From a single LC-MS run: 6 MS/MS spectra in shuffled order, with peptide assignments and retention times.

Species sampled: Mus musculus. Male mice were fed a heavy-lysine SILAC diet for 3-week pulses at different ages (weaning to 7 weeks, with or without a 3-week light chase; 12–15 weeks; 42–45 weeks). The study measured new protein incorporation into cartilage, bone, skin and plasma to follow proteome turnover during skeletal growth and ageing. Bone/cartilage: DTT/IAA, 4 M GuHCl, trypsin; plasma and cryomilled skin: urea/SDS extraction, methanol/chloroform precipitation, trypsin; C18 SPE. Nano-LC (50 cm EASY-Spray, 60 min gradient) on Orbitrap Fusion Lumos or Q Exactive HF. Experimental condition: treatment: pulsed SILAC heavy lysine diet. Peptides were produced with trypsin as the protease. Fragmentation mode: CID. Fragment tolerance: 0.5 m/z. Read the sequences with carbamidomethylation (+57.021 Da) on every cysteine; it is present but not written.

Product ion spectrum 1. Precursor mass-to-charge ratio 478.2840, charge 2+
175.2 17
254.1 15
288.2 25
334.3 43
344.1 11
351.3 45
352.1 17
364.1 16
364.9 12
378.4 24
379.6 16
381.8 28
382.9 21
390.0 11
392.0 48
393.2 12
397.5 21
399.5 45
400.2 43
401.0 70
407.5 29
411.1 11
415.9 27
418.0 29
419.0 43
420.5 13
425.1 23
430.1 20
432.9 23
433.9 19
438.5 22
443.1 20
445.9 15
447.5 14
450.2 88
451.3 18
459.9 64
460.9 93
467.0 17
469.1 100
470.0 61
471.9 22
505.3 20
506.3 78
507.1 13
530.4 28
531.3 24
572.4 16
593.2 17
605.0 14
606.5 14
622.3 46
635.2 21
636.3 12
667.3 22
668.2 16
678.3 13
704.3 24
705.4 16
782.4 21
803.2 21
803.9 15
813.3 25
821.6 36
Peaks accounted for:
254.1 y2
351.3 y3
450.2 y4
622.3 y6
813.3 y8
334.3 b4
506.3 b6
469.1 prec-H2O 2+
451.3 y4 13C
507.1 b6 13C
Likeliest peptide: AAGK[+6.0201]GDVPTK[+6.0201] (confidence 0.99)
Recorded at 18.9 min

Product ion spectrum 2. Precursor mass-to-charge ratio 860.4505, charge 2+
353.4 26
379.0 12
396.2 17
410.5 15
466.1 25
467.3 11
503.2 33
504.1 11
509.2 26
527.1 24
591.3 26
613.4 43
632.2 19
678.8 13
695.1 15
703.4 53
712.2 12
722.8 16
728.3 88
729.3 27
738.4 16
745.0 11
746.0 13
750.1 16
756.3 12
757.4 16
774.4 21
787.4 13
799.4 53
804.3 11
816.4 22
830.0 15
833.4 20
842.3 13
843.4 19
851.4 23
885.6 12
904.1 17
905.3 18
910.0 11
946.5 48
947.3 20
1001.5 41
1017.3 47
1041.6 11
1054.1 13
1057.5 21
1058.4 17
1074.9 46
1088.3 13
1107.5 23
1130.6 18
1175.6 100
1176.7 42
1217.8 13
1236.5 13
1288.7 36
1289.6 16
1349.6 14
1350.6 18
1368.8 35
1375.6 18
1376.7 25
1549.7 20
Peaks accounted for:
353.4 y3
613.4 y5
728.3 y6
799.4 y7
946.5 y8
1175.6 y10
1288.7 y11
1375.6 y12
745.0 y13 2+
774.4 b8
1107.5 b11
1057.5 y9-NH3
756.3 b8-H2O
757.4 b8-NH3
1236.5 b12-H2O
1349.6 b13-H2O
1350.6 b13-NH3
1549.7 b15-H2O
851.4 prec-H2O 2+
729.3 y6 13C
947.3 y8 13C
1058.4 y9-NH3 13C
1176.7 y10 13C
1289.6 y11 13C
Likeliest peptide: SGSLSLTQFADM[+15.9949]ISLK[+6.0201] (confidence 0.99)
Recorded at 62.5 min

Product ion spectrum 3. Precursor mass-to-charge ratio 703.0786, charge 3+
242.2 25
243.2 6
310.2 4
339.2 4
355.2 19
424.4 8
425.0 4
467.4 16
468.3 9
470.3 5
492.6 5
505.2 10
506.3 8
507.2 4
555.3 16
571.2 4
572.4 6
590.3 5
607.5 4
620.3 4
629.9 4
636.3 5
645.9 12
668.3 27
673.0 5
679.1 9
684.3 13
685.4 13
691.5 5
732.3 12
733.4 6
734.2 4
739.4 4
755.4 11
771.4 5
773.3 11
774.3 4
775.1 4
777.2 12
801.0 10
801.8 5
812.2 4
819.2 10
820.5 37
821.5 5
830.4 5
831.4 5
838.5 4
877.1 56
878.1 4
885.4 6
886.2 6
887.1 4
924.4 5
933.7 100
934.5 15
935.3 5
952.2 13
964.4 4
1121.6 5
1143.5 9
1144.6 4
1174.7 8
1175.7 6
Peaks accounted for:
467.4 y8 2+
1143.5 y10
572.4 y10 2+
668.3 y12 2+
777.2 y14 2+
820.5 y15 2+
877.1 y16 2+
933.7 y17 2+
242.2 b2
355.2 b3
555.3 b5
773.3 b7
830.4 b8
964.4 b9
1174.7 b11
636.3 b12 2+
819.2 y7-NH3
684.3 b6-H2O
685.4 b6-NH3
755.4 b7-H2O
774.3 b7 13C
1144.6 y10 13C
1175.7 b11 13C
Likeliest peptide: IQILSFAGK[+6.0201]PLPQESPIEK[+6.0201] (confidence 0.99)
Recorded at 52.5 min

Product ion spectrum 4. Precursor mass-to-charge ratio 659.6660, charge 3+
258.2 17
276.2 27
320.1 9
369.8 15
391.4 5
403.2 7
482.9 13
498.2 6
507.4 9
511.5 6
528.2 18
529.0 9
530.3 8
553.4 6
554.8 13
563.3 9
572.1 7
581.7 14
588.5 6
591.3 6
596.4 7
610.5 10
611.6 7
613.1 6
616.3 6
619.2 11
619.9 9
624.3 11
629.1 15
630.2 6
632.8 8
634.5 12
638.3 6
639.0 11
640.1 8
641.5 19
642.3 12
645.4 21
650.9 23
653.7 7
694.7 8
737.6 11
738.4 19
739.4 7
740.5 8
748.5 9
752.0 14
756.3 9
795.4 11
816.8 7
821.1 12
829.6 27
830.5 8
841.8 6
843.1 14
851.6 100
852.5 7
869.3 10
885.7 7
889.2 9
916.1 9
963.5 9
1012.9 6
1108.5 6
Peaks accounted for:
276.2 y2
756.3 y6
869.3 y7
613.1 y10 2+
829.6 y13 2+
553.4 y13 3+
885.7 y14 2+
320.1 b2
1108.5 b8
554.8 b8 2+
737.6 b11 2+
851.6 b13 2+
916.1 b14 2+
653.7 prec-H2O 3+
Likeliest peptide: [+43.0058]-YLYLRNNQIDHIDEK (confidence 0.90)
Recorded at 47.5 min

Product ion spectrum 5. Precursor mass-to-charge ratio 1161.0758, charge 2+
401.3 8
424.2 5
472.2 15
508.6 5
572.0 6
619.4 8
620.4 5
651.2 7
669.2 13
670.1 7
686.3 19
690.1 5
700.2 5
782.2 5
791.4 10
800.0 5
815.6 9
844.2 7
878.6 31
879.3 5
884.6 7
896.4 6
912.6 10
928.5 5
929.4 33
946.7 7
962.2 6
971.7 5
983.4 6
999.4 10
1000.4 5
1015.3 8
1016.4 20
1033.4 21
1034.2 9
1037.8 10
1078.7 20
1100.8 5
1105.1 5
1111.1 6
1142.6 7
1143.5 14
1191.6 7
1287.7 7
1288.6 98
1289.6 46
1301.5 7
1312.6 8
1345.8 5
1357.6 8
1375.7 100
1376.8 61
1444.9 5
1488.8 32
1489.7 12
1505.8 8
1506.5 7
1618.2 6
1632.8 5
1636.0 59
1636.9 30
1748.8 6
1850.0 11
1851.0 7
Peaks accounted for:
401.3 y3
472.2 y4
619.4 y5
791.4 y7
878.6 y8
1078.7 y10
1191.6 y11
1288.6 y12
1375.7 y13
1488.8 y14
1636.0 y15
1748.8 y16
686.3 b6
946.7 b8
1033.4 b9
1850.0 b17
1357.6 y13-H2O
1037.8 y19-H2O 2+
669.2 b6-NH3
928.5 b8-H2O
929.4 b8-NH3
1015.3 b9-H2O
1016.4 b9-NH3
1312.6 b12-H2O
670.1 b6-NH3 13C
1034.2 b9 13C
1289.6 y12 13C
1376.8 y13 13C
1489.7 y14 13C
1636.9 y15 13C
1851.0 b17 13C
Likeliest peptide: NDNDNIFLSPLSISTAFAM[+15.9949]TK[+6.0201] (confidence 0.99)
Recorded at 73.3 min

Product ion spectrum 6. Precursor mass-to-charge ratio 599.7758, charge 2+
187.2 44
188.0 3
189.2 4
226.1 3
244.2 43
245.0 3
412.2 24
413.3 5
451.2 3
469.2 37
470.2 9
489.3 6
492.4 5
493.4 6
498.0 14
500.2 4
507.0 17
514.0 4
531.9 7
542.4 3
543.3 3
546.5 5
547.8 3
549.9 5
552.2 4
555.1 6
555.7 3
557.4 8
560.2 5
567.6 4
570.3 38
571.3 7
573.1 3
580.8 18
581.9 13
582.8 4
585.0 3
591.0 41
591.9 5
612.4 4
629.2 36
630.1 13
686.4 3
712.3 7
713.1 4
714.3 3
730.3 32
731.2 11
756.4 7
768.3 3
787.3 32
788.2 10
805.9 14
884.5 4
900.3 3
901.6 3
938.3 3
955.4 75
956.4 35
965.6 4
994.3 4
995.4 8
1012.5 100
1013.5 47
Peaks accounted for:
187.2 y2
244.2 y3
412.2 y5
469.2 y6
570.3 y7
756.4 y9
500.2 b5
629.2 b6
730.3 b7
787.3 b8
955.4 b10
1012.5 b11
507.0 b11 2+
226.1 y3-H2O
451.2 y6-H2O
552.2 y7-H2O
712.3 b7-H2O
995.4 b11-NH3
591.0 prec-H2O 2+
413.3 y5 13C
470.2 y6 13C
571.3 y7 13C
630.1 b6 13C
731.2 b7 13C
788.2 b8 13C
956.4 b10 13C
1013.5 b11 13C
Likeliest peptide: NGDRGETGPAGPA (confidence 0.99)
Recorded at 22.6 min